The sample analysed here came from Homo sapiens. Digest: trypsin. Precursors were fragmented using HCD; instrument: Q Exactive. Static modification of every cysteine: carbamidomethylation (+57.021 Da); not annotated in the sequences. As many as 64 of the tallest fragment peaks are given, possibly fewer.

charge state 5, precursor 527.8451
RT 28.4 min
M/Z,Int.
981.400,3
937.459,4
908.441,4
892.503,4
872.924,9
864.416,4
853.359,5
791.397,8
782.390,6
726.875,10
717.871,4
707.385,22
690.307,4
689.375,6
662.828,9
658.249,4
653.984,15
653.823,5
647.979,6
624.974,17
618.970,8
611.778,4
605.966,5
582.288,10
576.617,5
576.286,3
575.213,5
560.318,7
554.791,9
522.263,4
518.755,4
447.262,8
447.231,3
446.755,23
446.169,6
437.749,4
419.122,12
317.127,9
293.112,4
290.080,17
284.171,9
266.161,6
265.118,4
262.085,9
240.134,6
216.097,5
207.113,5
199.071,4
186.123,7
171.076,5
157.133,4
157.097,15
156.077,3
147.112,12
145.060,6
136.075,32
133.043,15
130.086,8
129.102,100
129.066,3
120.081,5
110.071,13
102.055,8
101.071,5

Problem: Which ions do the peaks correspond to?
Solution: 147.112 -> y1, 284.171 -> y2, 447.231 -> y3, 560.318 -> y4, 707.385 -> y5, 892.503 -> y7, 446.755 -> y7^2+, 554.791 -> y9^2+, 662.828 -> y11^2+, 726.875 -> y12^2+, 791.397 -> y13^2+, 872.924 -> y14^2+, 582.288 -> y14^3+, 908.441 -> y15^2+, 605.966 -> y15^3+, 624.974 -> y16^3+, 653.984 -> y17^3+, 157.097 -> b2, 317.127 -> b3, 446.169 -> b4, 575.213 -> b5, 130.086 -> y1-17, 266.161 -> y2-18, 653.823 -> y11-18^2+, 717.871 -> y12-18^2+, 782.390 -> y13-18^2+, 864.416 -> y14-17^2+, 658.249 -> b6-18, 129.102 -> a2, 101.071 -> internal GA-28, 129.066 -> internal GA, 145.060 -> internal SG, 186.123 -> internal GK, 216.097 -> internal SGA, 262.085 -> internal CE-28, 265.118 -> internal YE-28, 290.080 -> internal CE, 293.112 -> internal YE, 419.122 -> internal CEE, 102.055 -> immonium E, 110.071 -> immonium H, 120.081 -> immonium F, 133.043 -> immonium C(cam), 136.075 -> immonium Y

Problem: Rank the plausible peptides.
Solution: GVCEETSGAYEKTDTDGKFLYHK, very strong

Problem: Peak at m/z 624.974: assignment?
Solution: Peak m/z 624.974 -> y16^3+: the last 16 residues (GAYEKTDTDGKFLYHK), charge 3+.

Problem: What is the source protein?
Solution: Protein AMBP (AMBP, P02760), residues 89 to 111.

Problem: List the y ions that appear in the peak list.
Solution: y1, y2, y3, y4, y5, y7, y9, y11, y12, y13, y14, y15, y16 and y17.

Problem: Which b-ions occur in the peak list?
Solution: b2, b3, b4 and b5.